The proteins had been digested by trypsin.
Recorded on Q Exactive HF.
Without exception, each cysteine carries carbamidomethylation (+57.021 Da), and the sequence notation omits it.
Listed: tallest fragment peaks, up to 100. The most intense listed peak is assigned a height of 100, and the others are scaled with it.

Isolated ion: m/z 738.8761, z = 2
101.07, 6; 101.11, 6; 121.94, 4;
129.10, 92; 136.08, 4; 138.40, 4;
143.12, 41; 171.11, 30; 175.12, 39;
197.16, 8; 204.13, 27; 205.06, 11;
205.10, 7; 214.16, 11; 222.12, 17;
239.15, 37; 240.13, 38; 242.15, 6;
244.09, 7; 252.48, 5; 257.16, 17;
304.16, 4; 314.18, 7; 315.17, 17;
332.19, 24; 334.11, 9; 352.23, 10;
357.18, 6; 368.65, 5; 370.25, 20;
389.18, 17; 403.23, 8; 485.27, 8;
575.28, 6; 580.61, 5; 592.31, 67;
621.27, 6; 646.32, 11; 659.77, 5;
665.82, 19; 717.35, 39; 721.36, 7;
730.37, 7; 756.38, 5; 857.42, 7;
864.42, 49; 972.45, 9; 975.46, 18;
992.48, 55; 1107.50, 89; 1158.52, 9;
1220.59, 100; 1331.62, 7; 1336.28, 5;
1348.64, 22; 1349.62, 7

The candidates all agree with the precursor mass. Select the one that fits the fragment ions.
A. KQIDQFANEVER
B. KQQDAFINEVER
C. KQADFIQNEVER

Candidate A: KQIDQFANEVER. b and y ions matched: 13 for A, 7 for B and 8 for C.

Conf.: very strong, 99%
Fragment annotation: 175.12 [y(1) +R]; 304.16 [y(2) +E]; 403.23 [y(3) +V]; 646.32 [y(5) +NE]; 717.35 [y(6) +A]; 864.42 [y(7) +F]; 992.48 [y(8) +Q]; 1107.50 [y(9) +D]; 1220.59 [y(10) +I]; 1348.64 [y(11) +Q]; 257.16 [b(2) +KQ]; 370.25 [b(3) +I]; 485.27 [b(4) +D]; 975.46 [y(8)-NH3]; 1331.62 [y(11)-NH3]; 665.82 [y(11)-H2O^2]; 239.15 [b(2)-H2O]; 240.13 [b(2)-NH3]; 352.23 [b(3)-H2O]; 101.11 [a(1)]; 730.37 [p-NH3^2]; 214.16 [internal QI-CO]; 242.15 [internal QI]; 244.09 [internal DQ]; 357.18 [internal QID]; 101.07 [immonium Q]